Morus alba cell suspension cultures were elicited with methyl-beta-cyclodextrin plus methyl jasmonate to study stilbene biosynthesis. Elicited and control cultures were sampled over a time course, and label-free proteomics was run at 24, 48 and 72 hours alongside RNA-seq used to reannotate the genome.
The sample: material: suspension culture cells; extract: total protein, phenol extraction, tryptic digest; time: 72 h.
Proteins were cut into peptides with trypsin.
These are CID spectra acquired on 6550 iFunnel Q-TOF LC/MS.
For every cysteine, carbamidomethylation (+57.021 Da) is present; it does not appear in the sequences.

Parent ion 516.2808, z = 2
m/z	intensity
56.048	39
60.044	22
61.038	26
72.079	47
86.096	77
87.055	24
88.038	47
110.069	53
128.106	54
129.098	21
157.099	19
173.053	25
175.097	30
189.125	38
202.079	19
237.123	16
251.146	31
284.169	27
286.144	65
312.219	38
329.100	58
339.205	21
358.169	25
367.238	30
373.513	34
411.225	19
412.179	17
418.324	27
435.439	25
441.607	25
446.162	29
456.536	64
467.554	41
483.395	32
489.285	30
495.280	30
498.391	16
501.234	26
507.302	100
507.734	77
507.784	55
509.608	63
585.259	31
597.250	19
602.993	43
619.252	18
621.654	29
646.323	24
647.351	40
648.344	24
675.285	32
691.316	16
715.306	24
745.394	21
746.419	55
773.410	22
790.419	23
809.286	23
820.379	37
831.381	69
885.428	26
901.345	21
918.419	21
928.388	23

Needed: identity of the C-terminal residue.
Lysine, symbol K.

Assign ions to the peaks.
y2 +HK	284.169
y5 +SYL	647.351
y6 +V	746.419
b2 +DG	173.053
b3 +I	286.144
a1	88.038
immonium S	60.044
immonium V	72.079
immonium L/I	86.096
immonium H	110.069

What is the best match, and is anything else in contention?
1) DGIVSYLHK (highly likely, 95%)

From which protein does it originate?
Aspartyl aminopeptidase (L484_002684, W9S8L4, Morus notabilis), residues 161 to 169.